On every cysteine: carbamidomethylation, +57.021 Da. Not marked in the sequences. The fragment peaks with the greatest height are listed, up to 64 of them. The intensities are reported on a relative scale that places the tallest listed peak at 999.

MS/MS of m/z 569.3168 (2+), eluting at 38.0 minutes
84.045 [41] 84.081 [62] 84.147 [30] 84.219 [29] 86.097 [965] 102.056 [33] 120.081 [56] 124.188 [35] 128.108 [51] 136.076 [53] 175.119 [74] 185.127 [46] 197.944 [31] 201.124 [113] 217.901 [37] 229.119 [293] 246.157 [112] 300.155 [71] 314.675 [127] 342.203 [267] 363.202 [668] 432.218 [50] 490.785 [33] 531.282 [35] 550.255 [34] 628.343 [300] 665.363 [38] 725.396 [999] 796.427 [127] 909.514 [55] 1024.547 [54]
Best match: IDLAPPVGEAR [0.99]
PTMs: none
Formula: C50H84N14O16
Calculated monoisotopic mass: 1136.6190 Da
Mass error: +0.1 ppm
Intensity explained: 89%
Backbone bonds with an ion: 8 of 10
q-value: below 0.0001
Protein match: Methyltransferase type 11 domain-containing protein (FUG_LOCUS35077, A0A2H3FJC3)
Protein's organism: Gibberella zeae
Observed mass: 1136.619 Da
Peaks accounted for:
175.12,y1+ +R
246.16,y2+ +A
432.22,y4+ +GE
628.34,y6+ +PV
314.68,y6++
725.40,y7+ +P
363.20,y7++
796.43,y8+ +A
909.51,y9+ +L
1024.55,y10+ +D
229.12,b2+ +ID
342.20,b3+ +L
201.12,a2+
185.13,int. LA
300.16,int. DLA
84.05,E-H2O immonium
86.10,L/I immonium
102.06,E immonium

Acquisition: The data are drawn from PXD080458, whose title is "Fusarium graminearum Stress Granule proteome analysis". Organism of origin: Fusarium graminearum. Peptides were generated by digestion with trypsin. The mass spectrometer used for acquisition was Q Exactive.